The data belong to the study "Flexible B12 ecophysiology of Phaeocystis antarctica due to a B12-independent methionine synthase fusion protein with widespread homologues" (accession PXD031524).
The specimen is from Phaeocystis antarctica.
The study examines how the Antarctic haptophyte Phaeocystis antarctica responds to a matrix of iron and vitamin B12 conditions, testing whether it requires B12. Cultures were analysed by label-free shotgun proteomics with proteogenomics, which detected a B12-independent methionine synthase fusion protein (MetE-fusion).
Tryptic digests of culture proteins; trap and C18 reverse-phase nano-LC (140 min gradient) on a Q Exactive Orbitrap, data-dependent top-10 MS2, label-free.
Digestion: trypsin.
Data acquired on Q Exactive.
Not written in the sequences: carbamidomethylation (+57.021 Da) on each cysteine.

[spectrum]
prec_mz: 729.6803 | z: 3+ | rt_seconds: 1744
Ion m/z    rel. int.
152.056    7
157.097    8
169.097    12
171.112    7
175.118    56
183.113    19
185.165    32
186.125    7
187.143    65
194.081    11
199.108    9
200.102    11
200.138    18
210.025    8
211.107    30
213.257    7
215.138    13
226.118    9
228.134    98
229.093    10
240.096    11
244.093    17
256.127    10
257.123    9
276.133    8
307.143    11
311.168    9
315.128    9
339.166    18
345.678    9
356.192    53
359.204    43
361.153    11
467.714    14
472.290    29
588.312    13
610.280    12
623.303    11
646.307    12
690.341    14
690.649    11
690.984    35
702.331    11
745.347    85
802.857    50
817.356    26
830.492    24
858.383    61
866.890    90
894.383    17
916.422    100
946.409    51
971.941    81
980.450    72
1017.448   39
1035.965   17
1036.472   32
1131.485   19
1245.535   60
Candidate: VQQVQDAQAGLDEDRETER
ID confidence: 99%
Modifications: none
Molecular formula: C87H143N29O37
Mass error: -0.4 ppm
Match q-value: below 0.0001
Neutral mass: 2186.019 Da
Residues whose order the peaks leave open: V1-Q2, A7-A9, G10-D12, E13-D14, R15-E18
Explained peaks:
916.422 → y(16)++
228.134 → b(2)+
866.890 → y(15)++
745.347 → y(13)++
971.941 → y(17)-NH3++
980.450 → y(17)++
858.383 → y(15)-NH3++
175.118 → y(1)+
356.192 → b(3)+
802.857 → y(14)++
1036.472 → y(18)-NH3++ 13C
211.107 → b(2)-NH3+
200.138 → a(2)+
339.166 → b(3)-NH3+
1035.965 → y(18)-NH3++
244.093 → int(QD)
467.714 → y(7)++
610.280 → y(10)++
200.102 → int(AQ)
345.678 → y(5)++
315.128 → int(QDA)
257.123 → int(QQ)
171.112 → int(GL)
Likely co-fragmented peptide: TLNNAEDDDLPSR, charge 2, m/z 730.34; its peaks: b(2)+ 215.138, y(3)+ 359.204, y(4)+ 472.290, y(8)+ 946.409, y(9)+ 1017.448, y(10)+ 1131.485, y(11)+ 1245.535